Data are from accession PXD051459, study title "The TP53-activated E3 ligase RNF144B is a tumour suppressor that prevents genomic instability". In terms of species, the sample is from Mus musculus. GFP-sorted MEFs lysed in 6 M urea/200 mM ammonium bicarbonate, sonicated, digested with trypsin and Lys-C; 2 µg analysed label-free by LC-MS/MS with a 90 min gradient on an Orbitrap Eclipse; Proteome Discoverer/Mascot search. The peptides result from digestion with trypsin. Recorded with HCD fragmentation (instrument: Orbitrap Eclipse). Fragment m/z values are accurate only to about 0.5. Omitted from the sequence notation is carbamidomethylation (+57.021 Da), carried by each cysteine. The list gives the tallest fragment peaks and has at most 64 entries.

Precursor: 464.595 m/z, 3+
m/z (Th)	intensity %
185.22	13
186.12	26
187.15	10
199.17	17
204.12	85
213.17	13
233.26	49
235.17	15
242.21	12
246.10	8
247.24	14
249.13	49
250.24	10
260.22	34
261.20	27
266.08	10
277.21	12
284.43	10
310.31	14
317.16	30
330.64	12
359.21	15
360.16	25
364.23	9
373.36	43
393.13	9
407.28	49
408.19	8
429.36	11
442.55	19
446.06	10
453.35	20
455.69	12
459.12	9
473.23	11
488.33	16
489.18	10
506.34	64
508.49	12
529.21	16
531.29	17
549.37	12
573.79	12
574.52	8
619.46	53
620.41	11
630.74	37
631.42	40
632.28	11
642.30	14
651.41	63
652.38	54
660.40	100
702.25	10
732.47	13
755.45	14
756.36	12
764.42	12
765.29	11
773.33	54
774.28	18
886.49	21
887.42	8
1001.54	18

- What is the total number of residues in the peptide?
  Length: 11 residues.

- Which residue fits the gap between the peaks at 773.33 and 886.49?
  They sit 113.16 apart, and that matches leucine or isoleucine (L/I) (residue mass 113.08).

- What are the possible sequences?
  MNREEILVFIK
ID confidence: 0.99

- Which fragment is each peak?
  260.22 y2; 407.28 y3; 204.12 y3^2; 506.34 y4; 619.46 y5; 310.31 y5^2; 732.47 y6; 573.79 y9^2; 630.74 y10^2; 246.10 b2; 531.29 b4; 660.40 b5; 330.64 b5^2; 773.33 b6; 886.49 b7; 242.21 y2-18; 488.33 y4-18; 642.30 b5-18; 408.19 y3+i; 620.41 y5+i; 774.28 b6+i; 887.42 b7+i